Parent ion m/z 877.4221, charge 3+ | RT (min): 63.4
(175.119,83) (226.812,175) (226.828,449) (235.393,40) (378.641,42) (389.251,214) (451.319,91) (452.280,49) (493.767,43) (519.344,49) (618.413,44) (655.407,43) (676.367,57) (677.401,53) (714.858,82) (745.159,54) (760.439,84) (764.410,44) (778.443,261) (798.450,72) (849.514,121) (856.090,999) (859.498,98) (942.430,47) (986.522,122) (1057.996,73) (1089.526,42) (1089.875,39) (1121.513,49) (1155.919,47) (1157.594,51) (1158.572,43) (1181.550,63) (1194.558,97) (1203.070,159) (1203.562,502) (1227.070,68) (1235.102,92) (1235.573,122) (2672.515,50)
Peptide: [TMTpro]-FTSWM[Oxidation]GGDRDGNPNVTADITR
Confidence: 90%
Chemical formula: C105[13C]7H173N31[15N]2O38S; Share of listed intensity explained: 36%; Backbone bonds with an ion: 7 of 20; Precursor neutral mass: 2629.244 Da
Marked peaks:
- 175.12: y1
- 389.25: y3
- 452.28: b1
- 493.77: y9^2
- 676.37: y6
- 714.86: y13^2
- 856.09: precursor-CH4SO^3
- 986.52: y9
- 1121.51: b18^2
- 1157.59: y11

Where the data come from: Cleavage enzyme: trypsin. Instrument for these spectra: Orbitrap Fusion Lumos.